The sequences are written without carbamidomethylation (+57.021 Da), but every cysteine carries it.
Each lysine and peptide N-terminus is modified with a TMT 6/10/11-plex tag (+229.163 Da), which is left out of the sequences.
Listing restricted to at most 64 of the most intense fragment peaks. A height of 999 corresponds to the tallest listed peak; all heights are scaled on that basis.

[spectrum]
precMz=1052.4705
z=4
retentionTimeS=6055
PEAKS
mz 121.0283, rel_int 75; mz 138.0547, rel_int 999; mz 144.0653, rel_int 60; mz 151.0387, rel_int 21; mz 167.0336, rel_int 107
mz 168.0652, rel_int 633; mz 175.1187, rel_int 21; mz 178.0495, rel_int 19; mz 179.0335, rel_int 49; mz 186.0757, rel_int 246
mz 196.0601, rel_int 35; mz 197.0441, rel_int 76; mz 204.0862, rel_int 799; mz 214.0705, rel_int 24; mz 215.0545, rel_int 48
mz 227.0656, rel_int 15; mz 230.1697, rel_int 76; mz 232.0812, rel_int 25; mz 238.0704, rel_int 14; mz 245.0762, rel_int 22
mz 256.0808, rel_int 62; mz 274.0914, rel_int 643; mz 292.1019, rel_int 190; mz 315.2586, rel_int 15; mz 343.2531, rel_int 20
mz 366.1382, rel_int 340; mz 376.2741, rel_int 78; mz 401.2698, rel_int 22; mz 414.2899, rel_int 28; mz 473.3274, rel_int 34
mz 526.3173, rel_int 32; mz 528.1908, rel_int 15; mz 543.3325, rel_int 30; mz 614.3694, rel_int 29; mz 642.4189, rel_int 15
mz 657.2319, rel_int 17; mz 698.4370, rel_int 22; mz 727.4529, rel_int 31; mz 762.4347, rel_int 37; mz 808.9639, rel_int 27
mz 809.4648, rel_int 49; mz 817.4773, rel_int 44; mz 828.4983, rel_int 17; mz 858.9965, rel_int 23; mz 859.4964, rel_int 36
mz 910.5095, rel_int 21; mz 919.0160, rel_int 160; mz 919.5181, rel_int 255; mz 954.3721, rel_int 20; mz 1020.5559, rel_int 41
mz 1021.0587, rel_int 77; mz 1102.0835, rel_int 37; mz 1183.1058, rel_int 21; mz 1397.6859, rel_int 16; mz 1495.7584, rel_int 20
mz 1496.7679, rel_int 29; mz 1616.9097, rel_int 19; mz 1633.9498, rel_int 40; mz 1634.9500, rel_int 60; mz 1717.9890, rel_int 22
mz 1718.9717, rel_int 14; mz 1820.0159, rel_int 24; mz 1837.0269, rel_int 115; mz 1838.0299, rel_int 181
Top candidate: LAEALTTSQNK with an N-glycan of about 2571 Da, composition not settled, taking the precursor as the M+2 isotope peak
Chance of being right: 0.90
Measured neutral mass: 4205.853 Da
Fragment ions: [(138.05, "HexNAc fragment oxonium"), (204.09, "HexNAc oxonium"), (274.09, "NeuAc-H2O oxonium"), (168.07, "HexNAc-2H2O oxonium"), (366.14, "HexHexNAc oxonium"), (919.52, "Y1^2 isotope"), (186.08, "HexNAc-H2O oxonium"), (292.10, "NeuAc oxonium"), (1838.03, "Y1 isotope"), (919.02, "Y1^2"), (1837.03, "Y1"), (376.27, "y1"), (1021.06, "Y2^2 isotope"), (230.17, "tag ion"), (144.07, "HexNAc fragment oxonium"), (1634.95, "Y0 isotope"), (817.48, "Y0^2"), (1020.56, "Y2^2"), (1633.95, "Y0"), (727.45, "b5"), (543.33, "b3"), (614.37, "b4"), (414.29, "b2"), (343.25, "b1"), (828.50, "b6"), (657.23, "HexHexNAcNeuAc oxonium"), (315.26, "a1"), (528.19, "Hex2HexNAc oxonium")]

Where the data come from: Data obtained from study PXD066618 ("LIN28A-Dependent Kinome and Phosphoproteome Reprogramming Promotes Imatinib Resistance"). Material from Homo sapiens was analysed. Experimental condition: material: cells; medium: IMDM with GlutaMAX and 10% fetal bovine serum; extract: pSer/pThr phosphopeptides (Ti4+-IMAC). The digesting enzyme was trypsin. The measurements used Q Exactive Plus as the mass spectrometer and HCD for fragmentation.